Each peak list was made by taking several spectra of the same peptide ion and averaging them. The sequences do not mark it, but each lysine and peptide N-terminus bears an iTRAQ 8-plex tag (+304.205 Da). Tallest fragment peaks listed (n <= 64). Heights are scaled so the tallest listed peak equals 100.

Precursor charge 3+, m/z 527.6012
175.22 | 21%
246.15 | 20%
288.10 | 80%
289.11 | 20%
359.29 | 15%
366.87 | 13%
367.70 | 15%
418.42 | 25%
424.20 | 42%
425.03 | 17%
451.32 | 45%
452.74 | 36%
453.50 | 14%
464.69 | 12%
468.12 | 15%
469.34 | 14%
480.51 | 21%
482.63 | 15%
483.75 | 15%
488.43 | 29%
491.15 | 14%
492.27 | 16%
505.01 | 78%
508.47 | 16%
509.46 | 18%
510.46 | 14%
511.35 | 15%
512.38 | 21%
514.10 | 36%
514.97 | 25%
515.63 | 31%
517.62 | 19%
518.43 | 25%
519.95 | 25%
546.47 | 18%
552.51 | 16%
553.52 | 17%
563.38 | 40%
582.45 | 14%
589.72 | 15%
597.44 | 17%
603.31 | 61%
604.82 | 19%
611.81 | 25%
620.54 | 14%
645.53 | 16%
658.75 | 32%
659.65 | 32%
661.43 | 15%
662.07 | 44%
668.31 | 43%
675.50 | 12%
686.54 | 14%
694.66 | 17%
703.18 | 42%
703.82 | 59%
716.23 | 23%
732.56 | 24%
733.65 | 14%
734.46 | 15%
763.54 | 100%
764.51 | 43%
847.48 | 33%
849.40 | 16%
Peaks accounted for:
ion	m/z
y1+	175.22
y2+	246.15
y3+	359.29
y4+	488.43
y5+	603.31
y6+	734.46
y6++	367.70
y7+	849.40
y10++	582.45
b1+	418.42
b2+	546.47
b4+	732.56
b5+	847.48
b5++	424.20
b8++	611.81
b9++	668.31
b10++	703.82
b9-H2O++	659.65
a2+ or y9++	518.43
b4+ isotope	733.65
Proposed peptide: LQADDMDELAR, near certain, 99%
Mods: only the fixed ones | Chemical formula: C58[13C]7H109N18[15N]O24S | Share of listed intensity explained: 32% | Bond coverage: 9 of 10

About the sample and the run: Species sampled: Arabidopsis thaliana. The peptide ions were fragmented by CID. Low-resolution MS/MS; allow 0.5 m/z on fragment masses.